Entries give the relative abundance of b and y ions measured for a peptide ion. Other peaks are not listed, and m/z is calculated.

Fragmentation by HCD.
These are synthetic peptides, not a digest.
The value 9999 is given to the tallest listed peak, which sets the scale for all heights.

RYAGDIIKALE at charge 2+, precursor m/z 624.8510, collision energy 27
148.060 / 500 (y1); 261.145 / 1000 (y2); 332.182 / 700 (y3); 395.216 / 100 (b7^2); 459.264 / 600 (b8^2);
460.277 / 1500 (y4); 494.782 / 9999 (b9^2); 551.324 / 6601 (b10^2); 563.257 / 1800 (b5); 573.361 / 300 (y5);
676.341 / 2400 (b6); 686.445 / 500 (y6); 789.425 / 9101 (b7); 917.520 / 3100 (b8); 988.557 / 900 (b9);
1092.594 / 200 (y10)

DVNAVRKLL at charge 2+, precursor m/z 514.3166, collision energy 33
132.102 / 700 (y1); 215.103 / 3300 (b2); 245.186 / 900 (y2); 329.146 / 2099 (b3); 350.247 / 500 (y6^2);
373.281 / 400 (y3); 392.227 / 200 (b7^2); 400.183 / 1100 (b4); 407.269 / 4499 (y7^2); 448.769 / 3000 (b8^2);
456.803 / 1700 (y8^2); 529.382 / 1600 (y4); 628.450 / 3100 (y5); 655.352 / 400 (b6); 699.488 / 3798 (y6);
783.447 / 2099 (b7); 813.531 / 9999 (y7); 896.531 / 300 (b8)

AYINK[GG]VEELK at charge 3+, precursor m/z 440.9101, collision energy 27
147.113 / 3501 (y1); 235.108 / 7099 (b2); 260.197 / 5097 (y2); 348.192 / 1200 (b3); 389.239 / 1899 (y3);
430.248 / 1999 (y6^2); 462.235 / 600 (b4); 487.269 / 4799 (y7^2); 518.282 / 9999 (y4); 543.811 / 6000 (y8^2);
617.350 / 9501 (y5); 625.343 / 1800 (y9^2); 704.373 / 1000 (b5); 859.488 / 4099 (y6); 973.531 / 4499 (y7)

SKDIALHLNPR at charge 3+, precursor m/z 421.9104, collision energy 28
175.119 / 300 (y1); 216.134 / 1300 (b2); 272.172 / 1000 (y2); 318.682 / 3200 (y5^2); 331.161 / 700 (b3);
375.224 / 1300 (y6^2); 383.216 / 800 (b7^2); 386.215 / 1899 (y3); 410.743 / 2800 (y7^2); 439.758 / 100 (b8^2);
444.245 / 200 (b4); 467.285 / 2099 (y8^2); 496.780 / 100 (b9^2); 499.299 / 4399 (y4); 515.282 / 600 (b5);
524.799 / 9999 (y9^2); 588.846 / 500 (y10^2); 628.366 / 800 (b6); 636.358 / 3300 (y5); 749.442 / 1000 (y6);
765.425 / 200 (b7); 820.479 / 1100 (y7)

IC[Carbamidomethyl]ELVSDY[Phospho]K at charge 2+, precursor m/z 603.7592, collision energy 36
147.113 / 2800 (y1); 274.122 / 2600 (b2); 390.142 / 9198 (y2); 403.165 / 4799 (b3); 505.169 / 3000 (y3);
592.201 / 9999 (y4); 691.270 / 5097 (y5); 804.354 / 3401 (y6); 933.396 / 2199 (y7); 1093.427 / 1400 (y8)

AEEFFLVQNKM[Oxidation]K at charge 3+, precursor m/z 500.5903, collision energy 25
147.113 / 200 (y1); 201.087 / 3601 (b2); 294.148 / 200 (y2); 330.130 / 500 (b3); 332.676 / 100 (y5^2);
382.210 / 500 (y6^2); 438.752 / 800 (y7^2); 512.286 / 1800 (y8^2); 536.286 / 300 (y4); 585.821 / 3100 (y9^2);
650.342 / 9999 (y10^2); 664.345 / 700 (y5); 714.863 / 1999 (y11^2); 763.413 / 700 (y6); 876.497 / 400 (y7);
1023.566 / 200 (y8)

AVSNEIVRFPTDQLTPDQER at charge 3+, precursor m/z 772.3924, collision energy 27
171.113 / 2400 (b2); 175.119 / 600 (y1); 258.145 / 700 (b3); 322.654 / 1999 (y5^2); 373.177 / 600 (y6^2);
432.220 / 1800 (y3); 435.246 / 200 (b8^2); 501.230 / 1200 (b5); 547.247 / 600 (y4); 614.314 / 600 (b6);
644.300 / 8197 (y5); 650.312 / 700 (y11^2); 665.344 / 200 (b12^2); 723.847 / 500 (y12^2); 729.373 / 300 (b13^2);
745.348 / 5400 (y6); 785.915 / 600 (b14^2); 801.897 / 2800 (y13^2); 836.439 / 300 (b15^2); 851.431 / 5698 (y14^2);
858.432 / 1700 (y7); 869.484 / 1100 (b8); 907.973 / 4399 (y15^2); 972.495 / 3200 (y16^2); 986.490 / 1600 (y8);
1016.552 / 800 (b9); 1029.516 / 2500 (y17^2); 1073.032 / 9999 (y18^2); 1101.517 / 300 (y9); 1202.565 / 200 (y10);
1299.618 / 500 (y11); 1329.680 / 300 (b12); 1457.738 / 200 (b13)

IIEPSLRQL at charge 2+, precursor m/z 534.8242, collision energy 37
132.102 / 100 (y1); 227.175 / 2500 (b2); 260.160 / 100 (y2); 356.218 / 200 (b3); 357.219 / 1200 (y6^2);
416.262 / 700 (y3); 529.346 / 500 (y4); 616.378 / 1800 (y5); 713.430 / 9999 (y6); 842.473 / 3999 (y7);
955.557 / 800 (y8)

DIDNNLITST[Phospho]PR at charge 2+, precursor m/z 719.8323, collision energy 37
175.119 / 1300 (y1); 229.118 / 1400 (b2); 272.172 / 9999 (y2); 458.188 / 300 (b4); 540.218 / 500 (y4);
572.231 / 400 (b5); 641.265 / 2300 (y5); 685.315 / 500 (b6); 754.349 / 1500 (y6); 867.434 / 600 (y7)

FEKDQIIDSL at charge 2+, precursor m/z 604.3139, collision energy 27
132.102 / 3401 (y1); 219.134 / 9999 (y2); 277.118 / 2199 (b2); 334.161 / 4399 (y3); 381.195 / 800 (b6^2);
437.737 / 600 (b7^2); 447.245 / 1100 (y4); 495.251 / 3200 (b8^2); 520.240 / 800 (b4); 538.767 / 1899 (b9^2);
560.329 / 600 (y5); 648.299 / 2300 (b5); 761.383 / 9799 (b6); 874.467 / 8998 (b7); 931.509 / 3999 (y8);
989.494 / 7797 (b8); 1060.552 / 900 (y9); 1076.526 / 2300 (b9)